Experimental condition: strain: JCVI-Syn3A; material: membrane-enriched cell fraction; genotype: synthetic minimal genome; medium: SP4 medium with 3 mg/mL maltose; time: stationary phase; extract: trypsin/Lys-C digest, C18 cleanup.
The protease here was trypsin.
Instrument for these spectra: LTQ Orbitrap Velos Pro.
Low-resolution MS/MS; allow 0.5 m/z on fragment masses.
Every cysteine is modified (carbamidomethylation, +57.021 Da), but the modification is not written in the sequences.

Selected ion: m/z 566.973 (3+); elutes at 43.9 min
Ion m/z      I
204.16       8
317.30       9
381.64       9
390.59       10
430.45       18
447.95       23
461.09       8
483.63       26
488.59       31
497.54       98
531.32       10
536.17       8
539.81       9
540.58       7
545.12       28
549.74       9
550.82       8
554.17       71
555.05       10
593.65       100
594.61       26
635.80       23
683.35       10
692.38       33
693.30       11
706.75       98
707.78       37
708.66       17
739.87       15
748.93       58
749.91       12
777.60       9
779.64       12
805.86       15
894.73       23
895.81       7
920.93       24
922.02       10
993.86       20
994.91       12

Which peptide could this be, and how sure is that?
- SEHGPSLADVIYLLGK (confidence 0.99)

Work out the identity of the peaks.
381.64	b8-H2O++
390.59	b8++
447.95	b9++
461.09	y8++
488.59	b10-H2O++
497.54	b10++
554.17	b11++
593.65	y5+
594.61	y5+ isotope
635.80	b12++
706.75	y6+
707.78	y6+ isotope
739.87	b14-H2O++
779.64	b8+
805.86	y7+
894.73	b9+
895.81	b9+ isotope
920.93	y8+
922.02	y8+ isotope
993.86	b10+
994.91	b10+ isotope

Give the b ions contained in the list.
b8, b9, b10, b11 and b12.

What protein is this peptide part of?
Glutamate--tRNA ligase (gltX, Q6MUA6, Mycoplasma mycoides), residues 456 to 471.

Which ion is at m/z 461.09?
The peak at m/z 461.09 is the ion y8++, which here means the last 8 residues (DVIYLLGK), charge 2+.

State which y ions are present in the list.
y5, y6, y7 and y8.